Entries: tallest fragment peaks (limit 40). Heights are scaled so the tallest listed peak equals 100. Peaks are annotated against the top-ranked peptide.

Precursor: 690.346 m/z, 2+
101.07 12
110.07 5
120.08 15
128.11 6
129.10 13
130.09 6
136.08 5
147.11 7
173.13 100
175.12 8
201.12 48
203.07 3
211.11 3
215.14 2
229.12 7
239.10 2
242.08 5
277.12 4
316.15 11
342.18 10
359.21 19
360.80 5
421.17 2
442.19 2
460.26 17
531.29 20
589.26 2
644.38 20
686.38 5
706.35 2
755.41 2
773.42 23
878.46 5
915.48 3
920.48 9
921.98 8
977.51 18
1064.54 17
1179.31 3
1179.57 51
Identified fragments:
| m/z | ion |
|---|---|
| 175.12 | y1 |
| 359.21 | y3 |
| 460.26 | y4 |
| 531.29 | y5 |
| 644.38 | y6 |
| 773.42 | y7 |
| 920.48 | y8 |
| 977.51 | y9 |
| 1064.54 | y10 |
| 1179.57 | y11 |
| 201.12 | b2 |
| 316.15 | b3 |
| 342.18 | y3-NH3 |
| 755.41 | y7-H2O |
| 442.19 | b5-H2O |
| 589.26 | b6-H2O |
| 173.13 | a2 |
| 203.07 | int. DS |
| 277.12 | int. FE |
| 421.17 | int. SGFE |
| 120.08 | imm F |
Shortlist:
  TVDSGFELATPSR (0.99)
Molecular formula: C59H94N16O22
Bonds covered: 10 of 12
Source protein: PH domain-containing protein DDB_G0275795 (DDB_G0275795, Q1ZXL0)
Protein positions: 180-192
Organism: Dictyostelium discoideum
Residues whose order the peaks leave open: T1-V2, P11-S12

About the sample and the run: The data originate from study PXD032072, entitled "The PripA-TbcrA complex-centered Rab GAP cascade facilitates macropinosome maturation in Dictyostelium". In terms of species, the sample is from Dictyostelium discoideum. The proteins had been digested by trypsin. Fragmentation was carried out by HCD, with Q Exactive as the instrument.